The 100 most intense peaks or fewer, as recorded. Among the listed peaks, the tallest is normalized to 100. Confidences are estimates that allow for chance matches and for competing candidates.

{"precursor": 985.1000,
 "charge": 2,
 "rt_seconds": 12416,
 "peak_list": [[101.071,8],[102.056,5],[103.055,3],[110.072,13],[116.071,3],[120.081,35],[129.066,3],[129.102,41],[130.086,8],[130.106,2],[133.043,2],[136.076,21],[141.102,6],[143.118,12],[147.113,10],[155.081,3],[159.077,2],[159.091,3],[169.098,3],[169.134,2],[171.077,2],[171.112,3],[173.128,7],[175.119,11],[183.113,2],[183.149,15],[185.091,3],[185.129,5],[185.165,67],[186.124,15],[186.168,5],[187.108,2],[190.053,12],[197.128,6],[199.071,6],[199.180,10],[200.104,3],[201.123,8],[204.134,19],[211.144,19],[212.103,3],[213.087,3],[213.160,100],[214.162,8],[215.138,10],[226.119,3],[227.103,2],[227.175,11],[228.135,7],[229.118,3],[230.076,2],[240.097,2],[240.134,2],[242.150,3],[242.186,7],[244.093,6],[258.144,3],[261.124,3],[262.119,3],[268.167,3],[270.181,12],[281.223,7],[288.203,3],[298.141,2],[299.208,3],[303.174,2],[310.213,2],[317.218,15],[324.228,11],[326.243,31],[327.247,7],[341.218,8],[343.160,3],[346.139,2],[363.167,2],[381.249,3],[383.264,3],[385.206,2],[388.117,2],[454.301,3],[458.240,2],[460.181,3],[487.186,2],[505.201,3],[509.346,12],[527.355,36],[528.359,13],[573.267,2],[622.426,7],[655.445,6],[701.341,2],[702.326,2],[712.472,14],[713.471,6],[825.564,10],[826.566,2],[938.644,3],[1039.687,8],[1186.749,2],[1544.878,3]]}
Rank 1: VLLVGADNFTLLGKPLLGK at M+1 (0.90)
Modifications: none
Chemical formula: C93H158N22O24
Matched intensity: 72%
Source protein: Large ribosomal subunit protein bL21m (MRPL21, Q7Z2W9)
Location: 133-151
Order not fixed by the main ion series: V1-L2, V4-N8, P15-L16
Fragment assignments:
- 213.160: b2
- 185.165: a2
- 129.102: y1-H2O
- 527.355: y5
- 120.081: imm F
- 326.243: b3
- 211.144: int PL
- 204.134: y2
- 317.218: y3
- 186.124: y2-H2O
- 183.149: int PL-CO
- 712.472: y7
- 528.359: y5 iso1
- 143.118: int LG-CO
- 270.181: int LVG
- 227.175: int LL
- 324.228: int PLL
- 215.138: int TL
- 199.180: int LL-CO
- 147.113: y1
- 1039.687: y10
- 101.071: int GA-CO
- 214.162: b2 iso1
- 130.086: y1-NH3
- 341.218: int LVGA
- 228.135: int VGA
- 327.247: b3 iso1
- 713.471: y7 iso1
- 197.128: int TL-H2O
- 244.093: int GAD
- 655.445: y6
- 186.168: a2 iso1
- 343.160: int VGAD
- 129.066: int GA
- 938.644: y9
- 383.264: int LLVG
- 381.249: int PLLG
- 299.208: y3-H2O
- 262.119: int NF
- 171.112: int LG
- 187.108: y2-NH3
- 1186.749: y11
- 363.167: int NFT
- 130.106: y1-H2O iso1
- 230.076: int DN

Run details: Sample organism: Homo sapiens. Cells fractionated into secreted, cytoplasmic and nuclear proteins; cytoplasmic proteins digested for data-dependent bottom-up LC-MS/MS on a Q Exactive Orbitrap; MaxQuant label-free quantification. Experimental condition: strain: HUVEC (primary human umbilical vein endothelial cells); material: endothelial cells; extract: cytoplasmic protein fraction; treatment: untreated control; method: Q Exactive, data-dependent acquisition, label-free. Proteins were subjected to digestion with trypsin. These are HCD spectra.